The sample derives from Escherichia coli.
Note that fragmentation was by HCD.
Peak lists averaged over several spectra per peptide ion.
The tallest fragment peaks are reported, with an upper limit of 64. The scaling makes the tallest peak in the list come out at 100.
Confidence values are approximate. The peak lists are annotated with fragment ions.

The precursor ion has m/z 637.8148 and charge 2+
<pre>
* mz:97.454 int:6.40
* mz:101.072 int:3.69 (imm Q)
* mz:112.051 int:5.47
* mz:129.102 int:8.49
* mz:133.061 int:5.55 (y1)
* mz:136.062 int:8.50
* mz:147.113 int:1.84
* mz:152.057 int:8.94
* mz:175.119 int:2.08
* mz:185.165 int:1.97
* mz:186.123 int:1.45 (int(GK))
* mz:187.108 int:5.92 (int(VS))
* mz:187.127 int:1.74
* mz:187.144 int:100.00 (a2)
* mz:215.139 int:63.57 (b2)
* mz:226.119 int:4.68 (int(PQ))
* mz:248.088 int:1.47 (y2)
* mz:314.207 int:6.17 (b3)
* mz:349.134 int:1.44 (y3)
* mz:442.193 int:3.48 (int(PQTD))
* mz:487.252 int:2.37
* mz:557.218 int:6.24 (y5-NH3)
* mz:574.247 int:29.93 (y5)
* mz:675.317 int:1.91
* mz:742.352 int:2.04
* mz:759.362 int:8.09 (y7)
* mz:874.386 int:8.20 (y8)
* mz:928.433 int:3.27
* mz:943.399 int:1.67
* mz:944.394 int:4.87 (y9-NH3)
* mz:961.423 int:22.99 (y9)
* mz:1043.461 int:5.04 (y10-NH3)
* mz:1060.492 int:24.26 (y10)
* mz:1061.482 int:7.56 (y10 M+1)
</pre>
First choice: TIVSDGKPQTDN - 99%
PTMs: none
Molecular formula: C52H87N15O22
Cleavages seen: 8 of 11
Species: Escherichia coli
Order not fixed by the main ion series: T1-I2, G6-K7, P8-Q9